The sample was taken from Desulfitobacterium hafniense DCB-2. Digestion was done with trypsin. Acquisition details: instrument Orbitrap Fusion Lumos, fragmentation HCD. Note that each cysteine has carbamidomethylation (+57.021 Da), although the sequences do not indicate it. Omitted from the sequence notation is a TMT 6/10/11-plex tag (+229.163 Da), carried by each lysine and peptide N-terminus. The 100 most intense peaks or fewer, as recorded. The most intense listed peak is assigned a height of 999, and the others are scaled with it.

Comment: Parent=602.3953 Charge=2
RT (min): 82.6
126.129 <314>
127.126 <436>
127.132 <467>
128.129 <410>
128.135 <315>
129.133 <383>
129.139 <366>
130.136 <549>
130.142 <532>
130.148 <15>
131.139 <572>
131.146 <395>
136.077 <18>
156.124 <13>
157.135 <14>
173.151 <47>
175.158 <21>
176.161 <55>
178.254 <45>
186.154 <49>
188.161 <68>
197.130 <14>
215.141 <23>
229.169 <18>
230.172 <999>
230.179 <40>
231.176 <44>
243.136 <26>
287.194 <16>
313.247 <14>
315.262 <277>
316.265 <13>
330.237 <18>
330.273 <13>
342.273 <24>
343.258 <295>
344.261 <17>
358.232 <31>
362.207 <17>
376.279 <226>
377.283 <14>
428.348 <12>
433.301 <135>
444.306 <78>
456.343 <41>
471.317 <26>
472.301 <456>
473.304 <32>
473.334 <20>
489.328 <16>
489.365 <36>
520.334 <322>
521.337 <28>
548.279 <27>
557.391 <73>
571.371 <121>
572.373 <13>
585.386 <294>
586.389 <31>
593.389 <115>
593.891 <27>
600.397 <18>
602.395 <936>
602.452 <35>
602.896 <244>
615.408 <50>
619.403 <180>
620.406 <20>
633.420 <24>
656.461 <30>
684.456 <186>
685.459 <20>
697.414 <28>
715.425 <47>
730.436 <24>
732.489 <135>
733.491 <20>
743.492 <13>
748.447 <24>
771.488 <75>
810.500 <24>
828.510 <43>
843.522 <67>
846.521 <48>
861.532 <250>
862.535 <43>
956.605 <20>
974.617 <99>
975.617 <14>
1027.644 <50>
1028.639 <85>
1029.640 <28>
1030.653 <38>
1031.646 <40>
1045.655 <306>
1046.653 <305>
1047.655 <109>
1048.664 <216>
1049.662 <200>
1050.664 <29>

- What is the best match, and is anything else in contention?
  IELVSGK
Reliability: 0.99

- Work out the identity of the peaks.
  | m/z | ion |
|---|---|
| 126.129 | reporter |
| 127.126 | reporter |
| 127.132 | reporter |
| 128.129 | reporter |
| 128.135 | reporter |
| 129.133 | reporter |
| 129.139 | reporter |
| 130.136 | reporter |
| 130.142 | reporter |
| 130.148 | reporter |
| 131.139 | reporter |
| 131.146 | reporter |
| 215.141 | int. EL-CO |
| 230.172 | tag ion |
| 231.176 | tag ion isotope |
| 243.136 | int. EL |
| 315.262 | a1 |
| 316.265 | a1 isotope |
| 343.258 | b1 |
| 344.261 | b1 isotope |
| 358.232 | y5-NH3++ |
| 376.279 | y1 |
| 377.283 | y1 isotope |
| 433.301 | y2 |
| 444.306 | a2 |
| 472.301 | b2 |
| 473.304 | b2 isotope |
| 520.334 | y3 |
| 521.337 | y3 isotope |
| 557.391 | a3 |
| 585.386 | b3 |
| 586.389 | b3 isotope |
| 593.389 | precursor-H2O++ |
| 593.891 | precursor-H2O++ isotope |
| 602.395 | precursor++ |
| 602.896 | precursor++ isotope |
| 619.403 | y4 |
| 620.406 | y4 isotope |
| 656.461 | a4 |
| 684.456 | b4 |
| 685.459 | b4 isotope |
| 732.489 | y5 |
| 733.491 | y5 isotope |
| 743.492 | a5 |
| 771.488 | b5 |
| 810.500 | b6-H2O |
| 828.510 | b6 |
| 843.522 | y6-H2O |
| 861.532 | y6 |
| 862.535 | y6 isotope |

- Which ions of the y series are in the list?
  y1, y2, y3, y4, y5 and y6.

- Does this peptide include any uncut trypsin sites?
  Zero missed sites.

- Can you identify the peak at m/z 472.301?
  Ion b2 is the peak at m/z 472.301: the first 2 residues (IE), charge 1+.